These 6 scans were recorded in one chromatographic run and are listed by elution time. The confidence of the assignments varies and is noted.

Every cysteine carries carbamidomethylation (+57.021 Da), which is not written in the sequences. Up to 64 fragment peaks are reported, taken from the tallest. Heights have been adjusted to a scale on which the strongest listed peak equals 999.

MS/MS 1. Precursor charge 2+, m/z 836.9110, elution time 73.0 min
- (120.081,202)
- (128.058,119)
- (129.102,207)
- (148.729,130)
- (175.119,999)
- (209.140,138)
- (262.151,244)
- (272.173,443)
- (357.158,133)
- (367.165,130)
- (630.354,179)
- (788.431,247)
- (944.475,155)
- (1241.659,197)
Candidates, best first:
1. AGSSEGGPELSATGTVPR: probable, 90%
Fragment ions:
- (120.081,202) = ?
- (128.058,119) = ?
- (129.102,207) = ?
- (148.729,130) = ?
- (175.119,999) = y1+
- (209.140,138) = ?
- (262.151,244) = ?
- (272.173,443) = y2+
- (357.158,133) = ?
- (367.165,130) = ?
- (630.354,179) = y6+
- (788.431,247) = y8+
- (944.475,155) = ?
- (1241.659,197) = y13+

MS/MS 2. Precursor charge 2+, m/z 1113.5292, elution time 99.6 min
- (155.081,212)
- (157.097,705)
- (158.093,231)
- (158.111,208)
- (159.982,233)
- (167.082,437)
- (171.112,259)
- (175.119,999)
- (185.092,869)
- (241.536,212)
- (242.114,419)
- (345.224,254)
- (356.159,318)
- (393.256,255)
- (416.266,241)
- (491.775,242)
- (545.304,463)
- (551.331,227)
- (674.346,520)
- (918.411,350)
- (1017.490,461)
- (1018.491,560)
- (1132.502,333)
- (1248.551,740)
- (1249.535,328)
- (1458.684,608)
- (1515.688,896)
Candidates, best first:
1. VAPSPSGNGPIDDVEDEEAAVR via the M+2 peak: favoured, 75%
2. VAPSPSGN[Deamidated]GPIDDVEDEEAAVR via the M+1 peak: outside chance, 15%
Deamidation and a 13C precursor both add about 1 Da.
Fragment ions, assuming the first:
- (155.081,212) = ?
- (157.097,705) = ?
- (158.093,231) = y1-NH3+
- (158.111,208) = ?
- (159.982,233) = ?
- (167.082,437) = ?
- (171.112,259) = b2+
- (175.119,999) = y1+
- (185.092,869) = ?
- (241.536,212) = ?
- (242.114,419) = int(PSG)
- (345.224,254) = y3+
- (356.159,318) = int(PSGN)
- (393.256,255) = ?
- (416.266,241) = y4+
- (491.775,242) = ?
- (545.304,463) = y5+
- (551.331,227) = ?
- (674.346,520) = y6+
- (918.411,350) = y8+
- (1017.490,461) = y9+
- (1018.491,560) = y9+ 13C
- (1132.502,333) = y10+
- (1248.551,740) = ?
- (1249.535,328) = ?
- (1458.684,608) = ?
- (1515.688,896) = ?

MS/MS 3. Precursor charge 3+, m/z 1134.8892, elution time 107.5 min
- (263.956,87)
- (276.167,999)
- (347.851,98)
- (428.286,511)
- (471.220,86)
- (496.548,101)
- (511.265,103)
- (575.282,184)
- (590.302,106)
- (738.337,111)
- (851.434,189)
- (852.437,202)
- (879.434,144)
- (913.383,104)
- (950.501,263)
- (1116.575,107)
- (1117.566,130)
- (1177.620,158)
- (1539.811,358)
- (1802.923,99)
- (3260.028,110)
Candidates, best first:
1. ADVKDNVHYAEDGSVVYPAGHNIVLYSPDTR via the M+1 peak: probable, 90%
Fragment ions:
- (263.956,87) = ?
- (276.167,999) = y2+
- (347.851,98) = ?
- (428.286,511) = ?
- (471.220,86) = y4-NH3+
- (496.548,101) = ?
- (511.265,103) = ?
- (575.282,184) = y5+
- (590.302,106) = ?
- (738.337,111) = y6+
- (851.434,189) = y7+
- (852.437,202) = y7+ 13C
- (879.434,144) = b8+
- (913.383,104) = ?
- (950.501,263) = y8+
- (1116.575,107) = ?
- (1117.566,130) = ?
- (1177.620,158) = y10+
- (1539.811,358) = y14+
- (1802.923,99) = ?
- (3260.028,110) = ?

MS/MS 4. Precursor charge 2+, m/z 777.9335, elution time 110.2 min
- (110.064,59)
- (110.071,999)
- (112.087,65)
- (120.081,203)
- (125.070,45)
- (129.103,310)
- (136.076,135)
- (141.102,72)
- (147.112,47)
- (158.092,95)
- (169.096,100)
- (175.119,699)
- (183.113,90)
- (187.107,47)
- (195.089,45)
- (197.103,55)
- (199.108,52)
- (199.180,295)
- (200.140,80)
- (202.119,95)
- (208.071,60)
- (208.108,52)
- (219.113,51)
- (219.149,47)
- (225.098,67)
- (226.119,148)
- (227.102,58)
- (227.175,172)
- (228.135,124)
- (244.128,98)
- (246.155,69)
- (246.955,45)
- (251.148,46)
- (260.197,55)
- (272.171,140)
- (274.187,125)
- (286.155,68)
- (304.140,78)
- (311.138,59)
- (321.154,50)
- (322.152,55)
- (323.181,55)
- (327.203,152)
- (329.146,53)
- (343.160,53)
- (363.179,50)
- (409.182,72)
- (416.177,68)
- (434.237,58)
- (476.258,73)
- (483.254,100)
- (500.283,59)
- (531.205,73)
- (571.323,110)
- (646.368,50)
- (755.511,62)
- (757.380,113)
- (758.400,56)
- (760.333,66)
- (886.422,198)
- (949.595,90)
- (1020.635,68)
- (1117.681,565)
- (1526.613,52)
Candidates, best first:
1. DPSHPAGHLLGLLAR via the M+1 peak: favoured, 80%
2. something else: outside chance, 20%
Fragment ions:
- (110.064,59) = ?
- (110.071,999) = imm. H
- (112.087,65) = imm. R-NH3
- (120.081,203) = ?
- (125.070,45) = ?
- (129.103,310) = ?
- (136.076,135) = ?
- (141.102,72) = ?
- (147.112,47) = ?
- (158.092,95) = y1-NH3+
- (169.096,100) = ?
- (175.119,699) = y1+
- (183.113,90) = ?
- (187.107,47) = ?
- (195.089,45) = ?
- (197.103,55) = ?
- (199.108,52) = ?
- (199.180,295) = ?
- (200.140,80) = ?
- (202.119,95) = ?
- (208.071,60) = ?
- (208.108,52) = ?
- (219.113,51) = ?
- (219.149,47) = ?
- (225.098,67) = ?
- (226.119,148) = int(PAG)
- (227.102,58) = ?
- (227.175,172) = ?
- (228.135,124) = ?
- (244.128,98) = ?
- (246.155,69) = y2+
- (246.955,45) = ?
- (251.148,46) = ?
- (260.197,55) = ?
- (272.171,140) = ?
- (274.187,125) = ?
- (286.155,68) = ?
- (304.140,78) = int(PSH-H2O)
- (311.138,59) = ?
- (321.154,50) = ?
- (322.152,55) = int(PSH)
- (323.181,55) = ?
- (327.203,152) = ?
- (329.146,53) = ?
- (343.160,53) = ?
- (363.179,50) = int(HPAG)
- (409.182,72) = ?
- (416.177,68) = ?
- (434.237,58) = ?
- (476.258,73) = int(PAGHL)
- (483.254,100) = ?
- (500.283,59) = ?
- (531.205,73) = ?
- (571.323,110) = ?
- (646.368,50) = ?
- (755.511,62) = y7+
- (757.380,113) = ?
- (758.400,56) = ?
- (760.333,66) = ?
- (886.422,198) = ?
- (949.595,90) = y9+
- (1020.635,68) = y10+
- (1117.681,565) = y11+
- (1526.613,52) = ?

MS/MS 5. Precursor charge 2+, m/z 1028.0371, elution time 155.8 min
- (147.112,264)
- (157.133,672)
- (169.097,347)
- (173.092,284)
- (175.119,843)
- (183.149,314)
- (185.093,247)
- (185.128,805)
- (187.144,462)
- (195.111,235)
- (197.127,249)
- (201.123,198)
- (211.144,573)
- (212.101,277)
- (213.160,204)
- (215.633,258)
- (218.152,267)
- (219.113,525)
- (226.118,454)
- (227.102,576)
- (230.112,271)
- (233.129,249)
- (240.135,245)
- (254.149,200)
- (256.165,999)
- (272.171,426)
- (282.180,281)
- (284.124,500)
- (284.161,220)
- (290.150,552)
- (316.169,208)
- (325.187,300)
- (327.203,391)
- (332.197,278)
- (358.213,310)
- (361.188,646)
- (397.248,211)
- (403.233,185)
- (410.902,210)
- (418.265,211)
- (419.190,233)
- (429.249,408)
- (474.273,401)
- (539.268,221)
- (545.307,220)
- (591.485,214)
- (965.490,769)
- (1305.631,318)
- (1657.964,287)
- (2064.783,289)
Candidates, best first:
1. ALAFALAACSLPEGYTSIAK via the M+1 peak: probable, 90%
Fragment ions:
- (147.112,264) = y1+
- (157.133,672) = a2+
- (169.097,347) = ?
- (173.092,284) = ?
- (175.119,843) = ?
- (183.149,314) = ?
- (185.093,247) = ?
- (185.128,805) = b2+
- (187.144,462) = ?
- (195.111,235) = ?
- (197.127,249) = ?
- (201.123,198) = y2-NH3+
- (211.144,573) = ?
- (212.101,277) = ?
- (213.160,204) = ?
- (215.633,258) = ?
- (218.152,267) = y2+
- (219.113,525) = ?
- (226.118,454) = ?
- (227.102,576) = ?
- (230.112,271) = ?
- (233.129,249) = ?
- (240.135,245) = ?
- (254.149,200) = ?
- (256.165,999) = b3+
- (272.171,426) = ?
- (282.180,281) = ?
- (284.124,500) = int(PEG)
- (284.161,220) = ?
- (290.150,552) = int(AFA)
- (316.169,208) = ?
- (325.187,300) = ?
- (327.203,391) = int(ALAA)
- (332.197,278) = int(LAF)
- (358.213,310) = ?
- (361.188,646) = ?
- (397.248,211) = ?
- (403.233,185) = b4+
- (410.902,210) = ?
- (418.265,211) = y4+
- (419.190,233) = ?
- (429.249,408) = ?
- (474.273,401) = b5+
- (539.268,221) = ?
- (545.307,220) = ?
- (591.485,214) = ?
- (965.490,769) = y9+
- (1305.631,318) = ?
- (1657.964,287) = ?
- (2064.783,289) = ?

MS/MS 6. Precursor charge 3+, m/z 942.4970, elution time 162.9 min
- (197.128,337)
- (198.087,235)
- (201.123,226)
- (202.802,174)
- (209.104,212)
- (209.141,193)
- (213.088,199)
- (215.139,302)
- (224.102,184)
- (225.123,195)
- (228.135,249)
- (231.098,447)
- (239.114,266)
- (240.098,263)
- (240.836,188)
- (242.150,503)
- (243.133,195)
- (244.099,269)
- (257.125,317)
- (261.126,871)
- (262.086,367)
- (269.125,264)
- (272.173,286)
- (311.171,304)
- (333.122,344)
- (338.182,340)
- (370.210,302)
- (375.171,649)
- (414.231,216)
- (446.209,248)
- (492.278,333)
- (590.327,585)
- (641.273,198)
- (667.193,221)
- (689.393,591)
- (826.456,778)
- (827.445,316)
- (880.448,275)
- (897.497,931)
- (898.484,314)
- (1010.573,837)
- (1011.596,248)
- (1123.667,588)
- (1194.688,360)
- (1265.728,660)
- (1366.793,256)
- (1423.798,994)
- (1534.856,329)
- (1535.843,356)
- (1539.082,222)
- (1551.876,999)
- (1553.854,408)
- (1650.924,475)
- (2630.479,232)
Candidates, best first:
1. IM[Oxidation]NATEELQQVQGTAALLAHVSISQR via the M+1 peak: probable, 95%
Fragment ions:
- (197.128,337) = b2-CH4SO+
- (198.087,235) = ?
- (201.123,226) = int(SI)
- (202.802,174) = ?
- (209.104,212) = int(AH)
- (209.141,193) = ?
- (213.088,199) = int(TE-H2O)
- (215.139,302) = int(EL-CO)
- (224.102,184) = ?
- (225.123,195) = int(EL-H2O)
- (228.135,249) = int(QV)
- (231.098,447) = int(TE)
- (239.114,266) = ?
- (240.098,263) = ?
- (240.836,188) = ?
- (242.150,503) = int(LQ)
- (243.133,195) = int(EL)
- (244.099,269) = ?
- (257.125,317) = int(QQ)
- (261.126,871) = b2+
- (262.086,367) = int(M[Oxidation]N)
- (269.125,264) = ?
- (272.173,286) = ?
- (311.171,304) = b3-CH4SO+
- (333.122,344) = int(M[Oxidation]NA)
- (338.182,340) = ?
- (370.210,302) = int(LQQ)
- (375.171,649) = b3+
- (414.231,216) = ?
- (446.209,248) = b4+
- (492.278,333) = ?
- (590.327,585) = y5+
- (641.273,198) = ?
- (667.193,221) = ?
- (689.393,591) = y6+
- (826.456,778) = y7+
- (827.445,316) = ?
- (880.448,275) = y8-NH3+
- (897.497,931) = y8+
- (898.484,314) = ?
- (1010.573,837) = y9+
- (1011.596,248) = ?
- (1123.667,588) = y10+
- (1194.688,360) = y11+
- (1265.728,660) = y12+
- (1366.793,256) = y13+
- (1423.798,994) = y14+
- (1534.856,329) = y15-NH3+
- (1535.843,356) = ?
- (1539.082,222) = ?
- (1551.876,999) = y15+
- (1553.854,408) = ?
- (1650.924,475) = y16+
- (2630.479,232) = ?

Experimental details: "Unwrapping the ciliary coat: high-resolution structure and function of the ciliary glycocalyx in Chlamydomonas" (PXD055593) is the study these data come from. Organism of origin: Chlamydomonas reinhardtii. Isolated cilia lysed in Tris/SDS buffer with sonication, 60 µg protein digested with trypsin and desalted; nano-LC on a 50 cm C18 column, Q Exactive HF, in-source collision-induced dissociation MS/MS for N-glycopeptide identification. Recorded for this sample: strain: M32; genotype: wild type; material: isolated cilia. Digested with trypsin. The fragmentation method was HCD, and the measurements were made on Q Exactive HF.